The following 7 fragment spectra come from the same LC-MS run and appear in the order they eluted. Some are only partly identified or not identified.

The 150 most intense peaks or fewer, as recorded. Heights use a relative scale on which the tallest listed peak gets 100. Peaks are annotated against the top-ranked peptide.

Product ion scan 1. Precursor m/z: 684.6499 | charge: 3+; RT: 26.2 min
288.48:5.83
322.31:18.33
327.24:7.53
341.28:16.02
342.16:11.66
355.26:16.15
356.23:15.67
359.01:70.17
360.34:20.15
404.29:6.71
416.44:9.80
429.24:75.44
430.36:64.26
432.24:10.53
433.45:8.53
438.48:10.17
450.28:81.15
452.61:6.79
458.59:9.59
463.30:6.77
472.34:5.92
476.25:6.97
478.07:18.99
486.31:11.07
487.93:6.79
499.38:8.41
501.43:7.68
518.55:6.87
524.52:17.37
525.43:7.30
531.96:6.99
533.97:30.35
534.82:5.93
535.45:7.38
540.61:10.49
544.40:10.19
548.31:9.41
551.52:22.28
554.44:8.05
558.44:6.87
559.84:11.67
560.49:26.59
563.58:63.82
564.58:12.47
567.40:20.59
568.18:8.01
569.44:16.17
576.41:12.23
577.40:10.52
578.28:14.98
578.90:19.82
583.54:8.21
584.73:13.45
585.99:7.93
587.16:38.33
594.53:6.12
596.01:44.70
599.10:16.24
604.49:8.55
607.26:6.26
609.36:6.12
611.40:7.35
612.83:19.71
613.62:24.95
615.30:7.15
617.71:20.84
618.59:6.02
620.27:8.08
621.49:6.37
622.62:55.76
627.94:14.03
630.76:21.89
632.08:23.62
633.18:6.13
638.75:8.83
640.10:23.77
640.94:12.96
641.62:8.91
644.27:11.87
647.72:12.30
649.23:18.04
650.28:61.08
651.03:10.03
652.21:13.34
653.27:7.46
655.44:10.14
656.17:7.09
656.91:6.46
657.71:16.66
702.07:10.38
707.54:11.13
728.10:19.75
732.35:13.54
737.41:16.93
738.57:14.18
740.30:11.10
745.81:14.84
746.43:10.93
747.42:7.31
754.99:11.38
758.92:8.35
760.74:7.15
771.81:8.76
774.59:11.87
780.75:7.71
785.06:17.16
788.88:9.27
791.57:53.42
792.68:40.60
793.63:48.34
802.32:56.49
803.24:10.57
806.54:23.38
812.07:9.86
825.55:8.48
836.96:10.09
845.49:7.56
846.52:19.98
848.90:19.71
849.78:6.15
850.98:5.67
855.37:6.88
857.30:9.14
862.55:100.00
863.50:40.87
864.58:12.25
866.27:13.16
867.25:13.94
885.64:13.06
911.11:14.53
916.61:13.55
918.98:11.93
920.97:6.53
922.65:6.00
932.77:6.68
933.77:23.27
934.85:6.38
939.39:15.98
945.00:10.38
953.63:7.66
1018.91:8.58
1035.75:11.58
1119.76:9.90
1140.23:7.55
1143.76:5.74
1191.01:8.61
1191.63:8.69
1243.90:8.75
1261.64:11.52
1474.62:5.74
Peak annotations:
m/z 322.31: y2
m/z 450.28: y3
m/z 560.49: b5 or b11 2+
m/z 563.58: y4
m/z 564.58: y4 M+1
m/z 587.16: b12-H2O 2+
m/z 596.01: b12 2+
m/z 622.62: b13-H2O 2+
m/z 745.81: b15 2+
m/z 774.59: y6-NH3
m/z 791.57: y6
m/z 802.32: b16 2+
m/z 846.52: b9
m/z 862.55: y7
m/z 863.50: y7 M+1
m/z 866.27: b17 2+
m/z 933.77: y8
m/z 934.85: y8 M+1
m/z 1119.76: b11
m/z 1261.64: b13
Top candidate: SEKSQGGGDD[Carbamidomethyl]TAANNIQFR [unlikely]; SEK[Carbamidomethyl]SQGGGDDTAANNIQFR [unlikely]; SE[Carbamidomethyl]KSQGGGDDTAANNIQFR [unlikely]; SEKSQGGGD[Carbamidomethyl]DTAANNIQFR [unlikely]
The doubt is over which residue is modified.

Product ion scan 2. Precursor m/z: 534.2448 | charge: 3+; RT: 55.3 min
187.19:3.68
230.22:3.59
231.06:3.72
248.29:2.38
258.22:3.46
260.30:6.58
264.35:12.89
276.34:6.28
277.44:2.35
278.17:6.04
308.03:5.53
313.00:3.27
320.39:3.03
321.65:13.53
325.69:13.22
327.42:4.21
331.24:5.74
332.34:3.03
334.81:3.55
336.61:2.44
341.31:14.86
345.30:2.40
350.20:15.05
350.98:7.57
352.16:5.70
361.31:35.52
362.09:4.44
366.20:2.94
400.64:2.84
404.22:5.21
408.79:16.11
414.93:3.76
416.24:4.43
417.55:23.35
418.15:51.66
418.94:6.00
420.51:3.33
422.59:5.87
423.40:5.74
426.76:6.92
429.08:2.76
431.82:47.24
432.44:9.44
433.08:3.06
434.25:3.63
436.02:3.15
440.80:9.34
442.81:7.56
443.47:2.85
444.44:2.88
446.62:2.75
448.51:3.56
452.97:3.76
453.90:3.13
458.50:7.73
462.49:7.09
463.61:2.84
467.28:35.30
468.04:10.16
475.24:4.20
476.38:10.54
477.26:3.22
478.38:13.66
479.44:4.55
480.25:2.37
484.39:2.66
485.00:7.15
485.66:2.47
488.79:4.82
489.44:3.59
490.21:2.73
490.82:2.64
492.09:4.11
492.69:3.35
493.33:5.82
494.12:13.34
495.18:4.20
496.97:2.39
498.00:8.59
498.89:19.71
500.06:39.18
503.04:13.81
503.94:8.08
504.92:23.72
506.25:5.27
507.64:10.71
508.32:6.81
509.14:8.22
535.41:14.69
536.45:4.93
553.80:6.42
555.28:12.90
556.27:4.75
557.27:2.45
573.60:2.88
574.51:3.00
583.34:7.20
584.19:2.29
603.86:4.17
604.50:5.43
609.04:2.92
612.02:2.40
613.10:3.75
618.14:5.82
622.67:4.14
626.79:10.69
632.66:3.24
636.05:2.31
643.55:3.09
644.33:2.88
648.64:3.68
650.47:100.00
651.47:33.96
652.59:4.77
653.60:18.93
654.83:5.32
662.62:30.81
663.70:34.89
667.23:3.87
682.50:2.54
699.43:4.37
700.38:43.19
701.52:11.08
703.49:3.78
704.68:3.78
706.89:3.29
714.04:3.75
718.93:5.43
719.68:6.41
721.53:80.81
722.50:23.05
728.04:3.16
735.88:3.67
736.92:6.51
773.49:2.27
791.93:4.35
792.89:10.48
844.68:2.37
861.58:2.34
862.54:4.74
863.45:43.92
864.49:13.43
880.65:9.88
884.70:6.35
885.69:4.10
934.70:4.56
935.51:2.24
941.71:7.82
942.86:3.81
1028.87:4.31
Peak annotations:
m/z 260.30: y2
m/z 325.69: y6 2+
m/z 361.31: y7 2+
m/z 418.15: b3-H2O
m/z 431.82: b7-H2O 2+
m/z 440.80: b7 2+
m/z 467.28: b8-H2O 2+
m/z 476.38: b8 2+
m/z 478.38: y4
m/z 479.44: y4 M+1
m/z 555.28: b4-H2O
m/z 626.79: b11-H2O 2+
m/z 650.47: y6
m/z 651.47: y6 M+1
m/z 663.70: y12 2+
m/z 700.38: b6-NH3
m/z 701.52: b6-NH3 M+1
m/z 721.53: y7
m/z 722.50: y7 M+1
Top candidate: QFC[Carbamidomethyl]HSGYAN[Deamidated]GFALK [probable]
Modified residues: carbamidomethylation on C3 and deamidation on N9; Theoretical neutral mass: 1599.7140 Da; Backbone bonds with an ion: 5 of 13; From protein: Vitelline membrane outer layer protein 1 (VMO1, P41366); Order taken from the database: Q1-F2, C3-Y7, N9-G10, F11-A12, L13-K14

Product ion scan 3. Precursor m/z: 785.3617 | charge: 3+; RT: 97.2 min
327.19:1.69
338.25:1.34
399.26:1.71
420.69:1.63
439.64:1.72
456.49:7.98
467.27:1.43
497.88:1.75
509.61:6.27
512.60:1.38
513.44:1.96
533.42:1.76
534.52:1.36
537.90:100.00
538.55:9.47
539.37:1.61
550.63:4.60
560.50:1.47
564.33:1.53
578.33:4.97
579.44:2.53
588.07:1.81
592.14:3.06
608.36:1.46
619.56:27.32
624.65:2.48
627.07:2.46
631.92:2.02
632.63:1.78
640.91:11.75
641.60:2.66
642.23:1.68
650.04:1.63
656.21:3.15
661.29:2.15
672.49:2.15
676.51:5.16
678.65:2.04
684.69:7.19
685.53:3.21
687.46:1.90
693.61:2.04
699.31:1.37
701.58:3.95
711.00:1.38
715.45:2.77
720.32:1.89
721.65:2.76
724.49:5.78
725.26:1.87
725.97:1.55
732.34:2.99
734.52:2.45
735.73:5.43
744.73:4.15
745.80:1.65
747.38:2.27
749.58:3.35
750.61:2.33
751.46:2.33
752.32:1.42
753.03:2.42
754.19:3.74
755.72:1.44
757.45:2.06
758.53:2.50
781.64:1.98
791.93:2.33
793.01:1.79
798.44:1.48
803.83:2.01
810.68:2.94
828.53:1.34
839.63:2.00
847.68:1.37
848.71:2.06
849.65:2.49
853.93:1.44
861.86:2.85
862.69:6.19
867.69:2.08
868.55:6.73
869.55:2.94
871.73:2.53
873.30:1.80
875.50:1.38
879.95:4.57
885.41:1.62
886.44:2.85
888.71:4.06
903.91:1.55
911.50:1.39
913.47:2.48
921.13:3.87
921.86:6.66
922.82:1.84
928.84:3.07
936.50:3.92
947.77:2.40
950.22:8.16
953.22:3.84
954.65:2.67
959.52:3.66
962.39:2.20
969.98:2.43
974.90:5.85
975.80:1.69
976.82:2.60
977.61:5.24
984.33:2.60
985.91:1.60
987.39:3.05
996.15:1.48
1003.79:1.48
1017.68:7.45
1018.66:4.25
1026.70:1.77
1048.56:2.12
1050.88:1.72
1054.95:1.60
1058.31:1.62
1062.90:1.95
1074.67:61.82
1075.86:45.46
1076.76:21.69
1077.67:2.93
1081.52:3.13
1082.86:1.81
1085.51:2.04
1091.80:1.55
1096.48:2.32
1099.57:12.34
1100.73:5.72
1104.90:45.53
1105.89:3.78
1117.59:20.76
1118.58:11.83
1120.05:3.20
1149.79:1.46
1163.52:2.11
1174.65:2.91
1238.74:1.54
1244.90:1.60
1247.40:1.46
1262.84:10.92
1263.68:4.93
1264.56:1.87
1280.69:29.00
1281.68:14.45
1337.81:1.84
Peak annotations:
m/z 456.49: y4
m/z 537.90: y9 2+
m/z 619.56: y5
m/z 640.91: b11 2+
m/z 734.52: y6
m/z 936.50: b9-H2O
m/z 950.22: b16 2+
m/z 1074.67: y9
m/z 1075.86: y9 M+1
m/z 1099.57: b10-H2O
m/z 1100.73: b10-H2O M+1
m/z 1104.90: b19 2+
m/z 1117.59: b10
m/z 1118.58: b10 M+1
m/z 1280.69: b11
m/z 1281.68: b11 M+1
Top candidate: IATDESYSSYYPD[Carbamidomethyl]ADYPLVK [possible]; IATDESYSSYYPDAD[Carbamidomethyl]YPLVK [unlikely]; IATDESYSSYYPDADYPLVK[Carbamidomethyl] [unlikely]
The doubt is over which residue is modified.

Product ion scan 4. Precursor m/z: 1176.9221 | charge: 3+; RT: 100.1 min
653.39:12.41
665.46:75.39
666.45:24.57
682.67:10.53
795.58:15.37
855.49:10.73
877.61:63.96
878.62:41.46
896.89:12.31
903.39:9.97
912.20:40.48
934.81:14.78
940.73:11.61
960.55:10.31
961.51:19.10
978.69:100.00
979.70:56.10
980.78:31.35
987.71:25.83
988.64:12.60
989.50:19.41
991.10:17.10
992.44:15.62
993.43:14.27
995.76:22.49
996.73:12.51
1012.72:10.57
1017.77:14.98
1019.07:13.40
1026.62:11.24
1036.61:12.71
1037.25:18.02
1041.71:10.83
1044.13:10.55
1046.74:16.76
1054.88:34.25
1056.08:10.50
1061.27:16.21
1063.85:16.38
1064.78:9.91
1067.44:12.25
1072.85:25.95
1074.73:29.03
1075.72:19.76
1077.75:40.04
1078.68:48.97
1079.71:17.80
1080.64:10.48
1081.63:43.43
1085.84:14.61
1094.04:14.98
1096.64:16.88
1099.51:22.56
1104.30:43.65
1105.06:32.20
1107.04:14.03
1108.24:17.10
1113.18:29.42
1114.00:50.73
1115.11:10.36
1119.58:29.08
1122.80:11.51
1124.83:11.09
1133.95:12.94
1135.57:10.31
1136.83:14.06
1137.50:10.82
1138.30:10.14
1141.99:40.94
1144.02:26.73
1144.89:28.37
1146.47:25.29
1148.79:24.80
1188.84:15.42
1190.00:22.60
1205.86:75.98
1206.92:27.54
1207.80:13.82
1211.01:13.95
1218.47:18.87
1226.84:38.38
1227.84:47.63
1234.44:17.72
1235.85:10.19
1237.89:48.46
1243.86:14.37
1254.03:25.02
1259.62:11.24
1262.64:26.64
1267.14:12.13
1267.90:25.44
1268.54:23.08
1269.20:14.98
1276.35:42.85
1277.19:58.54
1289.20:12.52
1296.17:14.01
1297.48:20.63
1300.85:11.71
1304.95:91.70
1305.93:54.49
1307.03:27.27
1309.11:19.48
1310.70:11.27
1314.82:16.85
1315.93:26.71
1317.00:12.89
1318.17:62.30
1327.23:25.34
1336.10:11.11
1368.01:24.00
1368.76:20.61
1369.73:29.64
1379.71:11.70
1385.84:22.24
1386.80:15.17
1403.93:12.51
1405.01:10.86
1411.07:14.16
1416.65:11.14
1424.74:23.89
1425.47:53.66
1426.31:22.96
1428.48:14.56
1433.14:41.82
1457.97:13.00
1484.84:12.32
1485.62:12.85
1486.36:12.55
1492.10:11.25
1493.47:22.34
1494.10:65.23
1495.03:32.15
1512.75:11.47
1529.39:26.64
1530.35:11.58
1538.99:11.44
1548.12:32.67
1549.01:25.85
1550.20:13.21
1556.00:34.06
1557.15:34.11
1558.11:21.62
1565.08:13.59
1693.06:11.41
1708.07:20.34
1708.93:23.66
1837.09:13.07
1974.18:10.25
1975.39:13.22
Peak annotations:
m/z 665.46: y5
m/z 666.45: y5 M+1
m/z 795.58: b8
m/z 877.61: y7
m/z 878.62: y7 M+1
m/z 978.69: y8
m/z 979.70: y8 M+1
m/z 987.71: y17 2+
m/z 995.76: b10
m/z 996.73: b10 M+1
m/z 1044.13: y18 2+
m/z 1063.85: b21 2+ or y19-H2O 2+
m/z 1072.85: y19 2+
m/z 1077.75: y9
m/z 1078.68: b11-H2O
m/z 1079.71: b11-H2O M+1
m/z 1081.63: y30 3+
m/z 1096.64: b11
m/z 1104.30: b22-H2O 2+
m/z 1108.24: y20 2+
m/z 1144.02: y21 2+
m/z 1205.86: y10
m/z 1206.92: y10 M+1
m/z 1226.84: b24 2+
m/z 1243.86: b12
m/z 1276.35: b25 2+
m/z 1304.95: y11
m/z 1305.93: y11 M+1
m/z 1314.82: b13
m/z 1368.01: y25 2+
m/z 1385.84: b14
m/z 1386.80: b14 M+1
m/z 1403.93: y12
m/z 1405.01: y12 M+1
m/z 1433.14: b28 2+
m/z 1493.47: y27 2+
m/z 1548.12: y14
m/z 1549.01: y14 M+1
m/z 1556.00: b16
m/z 1557.15: b16 M+1
m/z 1693.06: b17
m/z 1708.07: y15
m/z 1708.93: y15 M+1
m/z 1837.09: y16
m/z 1974.18: y17
Top candidate: SSLNAAHNTVTFAAGLHEC[Carbamidomethyl]GSVVQVTPDTLIYR [confident]
Modified residues: carbamidomethylation on C19; Theoretical neutral mass: 3527.7467 Da; Backbone bonds with an ion: 20 of 32; From protein: Zona pellucida sperm-binding protein 3 (ZP3, P79762); Order taken from the database: S1-L3, N4-A6, H7-N8, T9-V10, G20-S21, P27-D28, T29-R33

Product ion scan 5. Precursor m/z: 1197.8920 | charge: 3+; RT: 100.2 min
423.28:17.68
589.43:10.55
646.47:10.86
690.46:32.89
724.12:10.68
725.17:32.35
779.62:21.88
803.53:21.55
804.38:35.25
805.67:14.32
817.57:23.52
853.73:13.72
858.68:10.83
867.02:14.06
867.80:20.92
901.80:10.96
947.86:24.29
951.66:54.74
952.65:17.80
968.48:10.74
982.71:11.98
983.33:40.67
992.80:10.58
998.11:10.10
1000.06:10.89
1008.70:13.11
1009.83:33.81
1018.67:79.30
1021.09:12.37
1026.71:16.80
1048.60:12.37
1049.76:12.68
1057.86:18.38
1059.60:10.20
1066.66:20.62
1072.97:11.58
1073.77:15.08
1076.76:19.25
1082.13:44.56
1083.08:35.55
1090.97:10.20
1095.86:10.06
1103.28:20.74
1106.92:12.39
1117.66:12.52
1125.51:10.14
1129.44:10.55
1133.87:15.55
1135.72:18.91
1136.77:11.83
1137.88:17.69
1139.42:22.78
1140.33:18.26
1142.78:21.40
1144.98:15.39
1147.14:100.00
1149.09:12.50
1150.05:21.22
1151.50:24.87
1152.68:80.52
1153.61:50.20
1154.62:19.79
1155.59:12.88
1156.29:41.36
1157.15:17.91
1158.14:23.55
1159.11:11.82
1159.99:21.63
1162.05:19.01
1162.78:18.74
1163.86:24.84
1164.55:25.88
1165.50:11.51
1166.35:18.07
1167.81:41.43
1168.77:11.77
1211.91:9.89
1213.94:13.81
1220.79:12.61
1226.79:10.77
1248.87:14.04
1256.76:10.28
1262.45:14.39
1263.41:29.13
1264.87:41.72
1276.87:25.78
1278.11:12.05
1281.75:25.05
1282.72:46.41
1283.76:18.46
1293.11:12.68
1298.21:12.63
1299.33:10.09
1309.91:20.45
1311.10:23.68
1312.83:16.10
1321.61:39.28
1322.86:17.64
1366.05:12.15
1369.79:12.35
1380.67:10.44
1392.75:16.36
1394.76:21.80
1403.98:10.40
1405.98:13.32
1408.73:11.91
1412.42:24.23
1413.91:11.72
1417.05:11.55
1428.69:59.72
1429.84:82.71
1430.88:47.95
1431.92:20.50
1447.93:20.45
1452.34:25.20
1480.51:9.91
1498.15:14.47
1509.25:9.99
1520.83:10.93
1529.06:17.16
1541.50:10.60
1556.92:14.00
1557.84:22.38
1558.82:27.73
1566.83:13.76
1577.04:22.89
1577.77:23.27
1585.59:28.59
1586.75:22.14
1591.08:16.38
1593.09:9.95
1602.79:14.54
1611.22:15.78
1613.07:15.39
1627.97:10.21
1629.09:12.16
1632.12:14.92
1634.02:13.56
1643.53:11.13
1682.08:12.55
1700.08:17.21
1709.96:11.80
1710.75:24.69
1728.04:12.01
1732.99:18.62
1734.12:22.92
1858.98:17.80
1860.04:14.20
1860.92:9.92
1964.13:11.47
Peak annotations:
m/z 423.28: b4
m/z 589.43: y5
m/z 690.46: y6
m/z 804.38: y7
m/z 817.57: b14 2+
m/z 867.02: b15 2+
m/z 951.66: y8
m/z 952.65: y8 M+1
m/z 982.71: b17 2+
m/z 1048.60: y9-NH3 or a9
m/z 1059.60: b9-NH3
m/z 1082.13: b19 2+
m/z 1152.68: y10
m/z 1153.61: y10 M+1
m/z 1158.14: y20 2+
m/z 1281.75: y11
m/z 1428.69: y12
m/z 1429.84: b13-H2O
m/z 1430.88: b13-H2O M+1
m/z 1447.93: b13
m/z 1556.92: y13
m/z 1627.97: y14
m/z 1629.09: y14 M+1
m/z 1732.99: b15
m/z 1734.12: b15 M+1
m/z 1858.98: y16
m/z 1860.04: y16 M+1
m/z 1964.13: b17
Top candidate: HGLDNYRGYSLGNWVC[Carbamidomethyl]AAKFESNFNTQATNR with an M+1 precursor [possible]; HGLDNYRGYSLGNWVC[Carbamidomethyl]AAKFESN[Deamidated]FNTQATNR [unlikely]; HGLDN[Deamidated]YRGYSLGNWVC[Carbamidomethyl]AAKFESNFNTQATNR [unlikely]
From protein: Lysozyme C (LYZ, P00698)

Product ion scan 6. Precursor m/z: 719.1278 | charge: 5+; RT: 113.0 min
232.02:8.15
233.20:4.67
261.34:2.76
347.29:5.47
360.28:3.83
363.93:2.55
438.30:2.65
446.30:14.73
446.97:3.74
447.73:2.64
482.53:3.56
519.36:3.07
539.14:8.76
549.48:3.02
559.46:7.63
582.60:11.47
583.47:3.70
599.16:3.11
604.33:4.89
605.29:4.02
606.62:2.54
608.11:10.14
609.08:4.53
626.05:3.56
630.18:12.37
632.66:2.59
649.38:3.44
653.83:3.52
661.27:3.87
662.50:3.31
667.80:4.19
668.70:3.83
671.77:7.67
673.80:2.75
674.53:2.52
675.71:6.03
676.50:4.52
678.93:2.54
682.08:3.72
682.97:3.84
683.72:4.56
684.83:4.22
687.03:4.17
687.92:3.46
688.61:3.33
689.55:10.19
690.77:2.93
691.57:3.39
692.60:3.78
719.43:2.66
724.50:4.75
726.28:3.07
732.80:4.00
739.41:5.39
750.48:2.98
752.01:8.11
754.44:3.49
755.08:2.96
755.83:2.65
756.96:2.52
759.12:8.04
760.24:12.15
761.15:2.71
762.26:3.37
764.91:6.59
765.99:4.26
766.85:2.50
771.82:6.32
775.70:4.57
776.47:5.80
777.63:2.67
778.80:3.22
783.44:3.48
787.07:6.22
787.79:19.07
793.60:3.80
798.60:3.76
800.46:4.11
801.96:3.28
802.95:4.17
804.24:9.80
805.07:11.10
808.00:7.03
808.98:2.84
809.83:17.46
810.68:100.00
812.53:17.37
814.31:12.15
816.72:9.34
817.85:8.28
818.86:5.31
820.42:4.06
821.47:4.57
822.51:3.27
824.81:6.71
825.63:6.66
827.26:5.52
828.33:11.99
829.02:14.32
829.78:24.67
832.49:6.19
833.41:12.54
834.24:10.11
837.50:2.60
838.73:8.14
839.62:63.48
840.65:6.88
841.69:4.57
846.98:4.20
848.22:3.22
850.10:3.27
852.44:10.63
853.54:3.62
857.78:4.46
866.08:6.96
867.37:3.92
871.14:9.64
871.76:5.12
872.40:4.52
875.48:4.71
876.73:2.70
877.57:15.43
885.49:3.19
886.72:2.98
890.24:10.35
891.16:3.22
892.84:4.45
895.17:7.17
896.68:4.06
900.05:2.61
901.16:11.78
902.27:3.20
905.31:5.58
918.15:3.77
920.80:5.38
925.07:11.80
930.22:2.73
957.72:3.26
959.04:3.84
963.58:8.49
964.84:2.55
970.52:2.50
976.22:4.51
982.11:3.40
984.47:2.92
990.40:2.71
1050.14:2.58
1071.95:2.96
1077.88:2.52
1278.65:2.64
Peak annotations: no ion series assigned
Top candidate: unidentified

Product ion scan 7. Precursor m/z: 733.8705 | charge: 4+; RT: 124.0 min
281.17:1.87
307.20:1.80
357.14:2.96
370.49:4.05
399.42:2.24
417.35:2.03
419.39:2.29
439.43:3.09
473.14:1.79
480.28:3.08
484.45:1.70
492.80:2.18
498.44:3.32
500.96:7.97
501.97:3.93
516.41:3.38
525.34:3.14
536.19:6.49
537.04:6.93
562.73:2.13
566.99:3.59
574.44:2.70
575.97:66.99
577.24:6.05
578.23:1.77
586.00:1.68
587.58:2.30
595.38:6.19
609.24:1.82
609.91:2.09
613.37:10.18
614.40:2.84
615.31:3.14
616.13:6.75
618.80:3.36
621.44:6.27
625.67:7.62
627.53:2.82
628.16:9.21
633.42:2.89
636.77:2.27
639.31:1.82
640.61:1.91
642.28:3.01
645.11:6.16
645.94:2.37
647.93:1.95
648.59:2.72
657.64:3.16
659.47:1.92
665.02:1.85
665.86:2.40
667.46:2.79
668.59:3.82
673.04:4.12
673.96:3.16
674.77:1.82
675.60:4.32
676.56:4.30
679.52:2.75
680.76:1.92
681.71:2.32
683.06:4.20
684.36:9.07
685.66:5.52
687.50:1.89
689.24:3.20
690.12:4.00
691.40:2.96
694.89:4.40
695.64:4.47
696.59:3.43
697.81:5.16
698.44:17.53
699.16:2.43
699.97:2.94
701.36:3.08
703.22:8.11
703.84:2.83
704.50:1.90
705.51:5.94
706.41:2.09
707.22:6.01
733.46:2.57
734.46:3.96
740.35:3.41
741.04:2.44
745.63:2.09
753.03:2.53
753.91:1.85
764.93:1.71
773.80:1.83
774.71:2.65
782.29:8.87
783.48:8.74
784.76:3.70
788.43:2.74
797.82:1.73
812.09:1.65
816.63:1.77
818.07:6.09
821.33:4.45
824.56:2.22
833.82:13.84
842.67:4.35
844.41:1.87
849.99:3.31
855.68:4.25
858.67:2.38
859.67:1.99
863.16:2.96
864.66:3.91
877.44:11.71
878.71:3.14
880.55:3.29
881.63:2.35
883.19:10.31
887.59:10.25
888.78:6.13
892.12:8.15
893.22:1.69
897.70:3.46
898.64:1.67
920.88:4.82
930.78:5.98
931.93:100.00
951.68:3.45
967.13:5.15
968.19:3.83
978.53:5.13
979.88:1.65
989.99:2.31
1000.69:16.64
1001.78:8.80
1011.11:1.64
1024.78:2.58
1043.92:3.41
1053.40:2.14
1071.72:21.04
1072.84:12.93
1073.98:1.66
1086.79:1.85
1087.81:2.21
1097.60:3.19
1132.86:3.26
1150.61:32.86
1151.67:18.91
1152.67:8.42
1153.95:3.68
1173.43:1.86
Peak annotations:
m/z 498.44: b5
m/z 575.97: y9 2+
m/z 833.82: y13 2+ or b15-H2O 2+
m/z 883.19: y14 2+ or b16-H2O 2+
m/z 887.59: b8
m/z 888.78: b8 M+1
m/z 892.12: b16 2+
m/z 931.93: y15 2+ or b17-H2O 2+
m/z 1000.69: b9
m/z 1001.78: b9 M+1
m/z 1071.72: b10
m/z 1072.84: b10 M+1
m/z 1150.61: y9
m/z 1151.67: y9 M+1
Top candidate: AALLEELFLAPVC[Carbamidomethyl]QQVPAW[Dioxidation]M[Oxidation]DDVLR [likely]

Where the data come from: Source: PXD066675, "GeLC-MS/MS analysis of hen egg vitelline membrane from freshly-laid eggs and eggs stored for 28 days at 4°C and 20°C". The biological material was derived from Gallus gallus. Sample conditions: strain: Lohmann Tradition laying hens; material: egg vitelline membrane; time: 28 days storage; treatment: storage at 20 °C. For digestion, trypsin was used. Mass spectrometer: LTQ Orbitrap Velos. Fragments were measured at unit resolution, so match them within 0.5 m/z.